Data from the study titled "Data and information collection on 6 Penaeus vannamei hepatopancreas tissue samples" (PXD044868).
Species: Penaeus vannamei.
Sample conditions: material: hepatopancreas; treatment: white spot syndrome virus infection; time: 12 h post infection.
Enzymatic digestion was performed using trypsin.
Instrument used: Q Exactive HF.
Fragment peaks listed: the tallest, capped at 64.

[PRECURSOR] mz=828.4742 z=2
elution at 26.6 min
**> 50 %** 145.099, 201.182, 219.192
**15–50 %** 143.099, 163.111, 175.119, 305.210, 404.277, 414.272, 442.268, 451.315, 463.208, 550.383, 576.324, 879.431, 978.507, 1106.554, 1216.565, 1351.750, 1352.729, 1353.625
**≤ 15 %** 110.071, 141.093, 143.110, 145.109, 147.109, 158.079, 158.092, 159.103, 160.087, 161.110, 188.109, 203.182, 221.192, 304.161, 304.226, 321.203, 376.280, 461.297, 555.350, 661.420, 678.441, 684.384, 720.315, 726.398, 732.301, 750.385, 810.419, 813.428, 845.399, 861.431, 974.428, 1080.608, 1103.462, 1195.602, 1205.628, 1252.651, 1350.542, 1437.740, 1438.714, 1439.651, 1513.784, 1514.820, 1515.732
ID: (itraq8)-VGDSSEVQVK(itraq8) (prob. 0.99)
Modifications: an iTRAQ 8-plex tag on the N-terminus and an iTRAQ 8-plex tag on K10 | Theoretical neutral mass: 1654.9351 Da | Precursor mass error: -0.8 ppm | Explained intensity: 27% | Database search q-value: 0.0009 | Protein: Putative histone H1.0-B-like (C7M84_017239, A0A423SKZ9) | Residues: 54-63 | Order taken from the database: none
Fragment assignments: 305.210 [cleaved tag], 376.280 [a(1)], 404.277 [b(1)], 451.315 [y(1)], 461.297 [b(2)], 550.383 [y(2)], 576.324 [b(3)], 661.420 [y(3)-NH3], 678.441 [y(3)], 750.385 [b(5)], 861.431 [b(6)-H2O], 879.431 [b(6)], 978.507 [b(7)], 1080.608 [y(7)], 1106.554 [b(8)], 1205.628 [b(9)], 1252.651 [y(9)]
Another precursor seems to contribute: (itraq8)-HLEELGPDQC(cam)R (2+), giving 175.119 [y(1)], 555.350 [b(2)], 732.301 [y(6)], 813.428 [b(4)], 974.428 [y(8)], 1103.462 [y(9)]